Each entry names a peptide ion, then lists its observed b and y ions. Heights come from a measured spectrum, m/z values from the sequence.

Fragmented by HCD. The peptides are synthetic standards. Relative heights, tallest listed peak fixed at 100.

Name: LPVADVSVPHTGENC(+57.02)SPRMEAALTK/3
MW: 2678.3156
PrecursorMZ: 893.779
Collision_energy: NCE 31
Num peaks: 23
147.113 12 y1
211.144 17 b2
248.160 10 y2
310.213 7 b3
381.250 5 b4
496.277 12 b5
595.345 8 b6
832.391 3 b16++
832.890 8 y15++
901.420 12 y16++
949.946 100 y17++
1016.556 5 y9
1042.996 12 y19++
1092.530 8 y20++
1150.044 12 y21++
1160.047 3 b22++
1185.562 17 y22++
1235.097 7 y23++
1263.618 3 y11
1377.661 3 y12
1563.725 7 y14
1664.773 8 y15
1898.885 8 y17

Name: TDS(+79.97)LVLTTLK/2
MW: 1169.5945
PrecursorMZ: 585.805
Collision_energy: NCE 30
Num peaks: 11
147.113 22 y1
217.082 31 b2
260.197 13 y2
361.245 18 y3
384.080 9 b3
462.292 41 y4
575.376 100 y5
596.233 5 b5
674.445 92 y6
787.529 24 y7
954.527 28 y8

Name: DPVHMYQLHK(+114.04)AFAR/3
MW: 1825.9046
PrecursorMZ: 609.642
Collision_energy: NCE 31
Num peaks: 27
175.119 9 y1
213.087 19 b2
246.156 3 y2
312.155 8 b3
353.703 2 y5++
393.224 8 y3
422.233 18 y6++
436.192 2 b7++
449.214 9 b4
464.262 28 y4
478.775 6 y7++
542.804 3 y8++
561.263 2 b9++
580.255 6 b5
624.336 28 y9++
682.332 4 b10++
689.856 54 y10++
706.399 37 y5
743.318 4 b6
758.385 100 y11++
807.920 16 y12++
843.458 25 y6
871.377 8 b7
956.542 10 y7
984.461 8 b8
1084.601 5 y8
1247.664 9 y9

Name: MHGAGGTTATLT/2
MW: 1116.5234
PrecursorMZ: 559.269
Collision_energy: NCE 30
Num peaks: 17
120.066 43 y1
233.150 60 y2
269.107 49 b2
326.128 9 b3
334.197 6 y3
357.155 17 b8++
392.674 15 b9++
397.165 8 b4
443.198 42 b10++
454.187 4 b5
499.740 6 b11++
511.208 11 b6
612.256 30 b7
713.304 40 b8
784.341 66 b9
885.388 100 b10
998.472 13 b11

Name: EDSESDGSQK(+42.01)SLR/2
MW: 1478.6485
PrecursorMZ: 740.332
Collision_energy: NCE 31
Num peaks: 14
175.119 15 y1
245.077 14 b2
288.203 10 y2
332.109 13 b3
375.235 33 y3
510.259 3 y9++
545.341 26 y4
673.399 24 y5
760.431 25 y6
817.453 70 y7
932.480 60 y8
1019.512 100 y9
1148.554 17 y10
1235.586 18 y11

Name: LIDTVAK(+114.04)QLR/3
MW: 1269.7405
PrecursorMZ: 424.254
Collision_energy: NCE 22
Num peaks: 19
175.119 9 y1
227.175 23 b2
288.203 9 y2
329.703 8 y4++
342.202 4 b3
365.222 19 y5++
414.756 20 y6++
416.262 21 y3
443.250 5 b4
465.280 14 y7++
522.793 100 y8++
542.318 3 b5
579.336 42 y9++
613.356 1 b6
658.399 21 y4
729.437 38 y5
828.505 10 y6
929.553 2 y7
983.552 1 b8

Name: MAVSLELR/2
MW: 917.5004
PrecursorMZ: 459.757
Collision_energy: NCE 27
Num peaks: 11
175.119 8 y1
203.085 70 b2
288.203 11 y2
302.153 14 b3
358.719 6 y6++
389.185 3 b4
417.246 12 y3
530.330 21 y4
617.362 100 y5
716.430 86 y6
787.467 47 y7

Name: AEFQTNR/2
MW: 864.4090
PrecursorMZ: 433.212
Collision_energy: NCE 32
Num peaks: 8
175.119 14 y1
201.087 42 b2
289.162 4 y2
333.172 4 y5++
390.210 45 y3
518.268 42 y4
665.337 100 y5
794.379 4 y6

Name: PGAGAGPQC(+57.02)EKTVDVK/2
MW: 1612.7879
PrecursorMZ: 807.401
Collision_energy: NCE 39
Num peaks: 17
147.113 74 y1
155.081 100 b2
226.119 82 b3
246.181 89 y2
283.140 80 b4
354.177 26 b5
361.208 28 y3
411.199 17 b6
460.277 8 y4
561.324 19 y5
636.310 12 b8
689.419 14 y6
925.383 16 b10
978.492 18 y8
1203.604 15 y10
1260.625 24 y11
1368.621 10 b14

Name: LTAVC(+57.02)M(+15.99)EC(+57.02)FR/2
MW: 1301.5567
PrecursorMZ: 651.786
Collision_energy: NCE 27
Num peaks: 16
175.119 9 y1
215.139 27 b2
286.176 20 b3
322.187 6 y2
385.245 10 b4
459.667 42 y6++
482.218 11 y3
509.201 24 y7++
544.720 25 y8++
595.244 18 y9++
611.261 15 y4
758.296 25 y5
918.327 100 y6
1017.395 36 y7
1088.432 46 y8
1189.480 6 y9

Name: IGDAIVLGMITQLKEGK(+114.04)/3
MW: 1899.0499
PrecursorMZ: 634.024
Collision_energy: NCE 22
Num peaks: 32
171.113 20 b2
261.156 11 y1
286.140 16 b3
318.177 6 y2
357.177 30 b4
408.732 3 y6++
447.220 6 y3
459.256 14 y7++
470.261 31 b5
515.798 7 y8++
569.329 21 b6
575.315 22 y4
581.318 7 y9++
609.829 51 y10++
666.371 46 y11++
682.413 18 b7
688.399 18 y5
715.905 100 y12++
739.435 8 b8
772.447 43 y13++
807.966 19 y14++
816.457 12 y6
820.458 3 b16++
865.479 52 y15++
870.475 15 b9
893.990 99 y16++
917.505 25 y7
983.559 7 b10
1030.589 7 y8
1084.607 2 b11
1212.666 3 b12
1218.651 5 y10

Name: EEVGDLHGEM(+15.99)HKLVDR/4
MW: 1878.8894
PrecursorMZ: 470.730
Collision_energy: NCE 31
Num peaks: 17
175.119 16 y1
259.092 8 b2
315.700 4 y5++
384.230 4 y6++
389.214 10 y3
413.208 23 y10+++
450.903 30 y11+++
457.747 7 y7++
489.245 4 y12+++
502.298 33 y4
508.253 100 y13+++
541.275 33 y14+++
550.779 38 y9++
619.309 30 y10++
630.393 14 y5
675.851 4 y11++
761.875 6 y13++

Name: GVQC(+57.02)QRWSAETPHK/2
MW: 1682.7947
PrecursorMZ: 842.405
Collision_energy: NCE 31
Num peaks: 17
147.113 3 y1
284.172 30 y2
285.156 7 b3
381.224 78 y3
482.272 19 y4
682.352 8 y6
700.822 10 b12++
729.346 9 b6
764.360 11 y12++
769.352 41 b13++
915.425 8 b7
955.463 6 y8
1002.457 9 b8
1073.495 15 b9
1202.537 52 b10
1303.585 100 b11
1537.696 8 b13

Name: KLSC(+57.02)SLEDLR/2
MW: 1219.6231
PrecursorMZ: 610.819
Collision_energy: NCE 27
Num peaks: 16
175.119 5 y1
242.186 9 b2
288.203 100 y2
329.218 3 b3
403.230 4 y3
489.249 3 b4
532.273 4 y4
645.357 4 y5
689.365 2 b6
732.389 9 y6
818.408 3 b7
892.419 8 y7
933.435 62 b8
979.451 59 y8
1046.519 2 b9
1092.535 28 y9